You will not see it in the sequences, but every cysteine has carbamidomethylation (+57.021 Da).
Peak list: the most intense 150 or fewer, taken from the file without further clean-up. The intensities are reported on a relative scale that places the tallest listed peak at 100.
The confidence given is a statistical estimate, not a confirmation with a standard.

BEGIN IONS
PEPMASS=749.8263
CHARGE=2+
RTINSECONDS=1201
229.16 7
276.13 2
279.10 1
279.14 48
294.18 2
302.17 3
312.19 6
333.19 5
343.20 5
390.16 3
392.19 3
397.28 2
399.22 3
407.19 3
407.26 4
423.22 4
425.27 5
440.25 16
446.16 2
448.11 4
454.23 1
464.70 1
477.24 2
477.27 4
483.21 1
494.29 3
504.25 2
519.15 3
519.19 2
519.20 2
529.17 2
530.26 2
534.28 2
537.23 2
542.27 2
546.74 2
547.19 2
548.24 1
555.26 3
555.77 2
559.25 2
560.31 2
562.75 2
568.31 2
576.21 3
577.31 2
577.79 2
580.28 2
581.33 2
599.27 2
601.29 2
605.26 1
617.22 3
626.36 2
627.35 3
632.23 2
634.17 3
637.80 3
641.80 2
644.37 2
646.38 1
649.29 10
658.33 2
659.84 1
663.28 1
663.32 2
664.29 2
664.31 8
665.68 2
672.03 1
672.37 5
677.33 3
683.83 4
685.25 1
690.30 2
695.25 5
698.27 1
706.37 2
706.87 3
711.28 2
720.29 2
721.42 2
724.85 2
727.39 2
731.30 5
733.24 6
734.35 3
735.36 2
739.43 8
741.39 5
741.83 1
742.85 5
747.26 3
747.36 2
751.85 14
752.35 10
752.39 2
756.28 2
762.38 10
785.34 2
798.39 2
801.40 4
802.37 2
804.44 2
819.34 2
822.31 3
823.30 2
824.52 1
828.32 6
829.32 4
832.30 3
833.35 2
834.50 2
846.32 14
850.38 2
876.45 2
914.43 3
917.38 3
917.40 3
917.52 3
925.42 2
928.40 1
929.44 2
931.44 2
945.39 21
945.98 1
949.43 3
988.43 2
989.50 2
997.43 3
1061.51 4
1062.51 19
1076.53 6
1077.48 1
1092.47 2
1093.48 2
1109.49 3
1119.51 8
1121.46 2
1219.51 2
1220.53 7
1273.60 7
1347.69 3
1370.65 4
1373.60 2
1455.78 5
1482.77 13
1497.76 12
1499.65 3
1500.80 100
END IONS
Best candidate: VLDACGDDVFQPY (confidence 99%)
Mods: only the fixed ones | Calculated mass: 1497.6446 Da | Explained intensity: 19% | Protein's organism: Akkermansia muciniphila | Precursor neutral mass: 1497.638 Da | Order not fixed by the main ion series: V1-A4, G6-D7, P12-Y13
Labelled peaks: 279.14 [y2], 407.19 [y3], 399.22 [b4], 559.25 [b5], 731.30 [b7], 846.32 [b8], 945.39 [b9], 1092.47 [b10], 1220.53 [b11], 390.16 [y3-NH3], 537.23 [y4-NH3], 828.32 [b8-H2O], 917.40 [a9], 829.32 [b8-H2O isotope], 1093.48 [b10 isotope]

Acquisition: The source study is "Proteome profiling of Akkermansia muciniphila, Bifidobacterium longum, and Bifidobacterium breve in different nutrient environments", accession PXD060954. The sample was prepared from Akkermansia muciniphila ATCC BAA-835. Conditions of this sample: strain: ATCC BAA-835; treatment: monoculture; medium: BHI base medium; material: cell pellet; time: 24 h. Enzymatic digestion was performed using trypsin. Acquired on timsTOF Pro.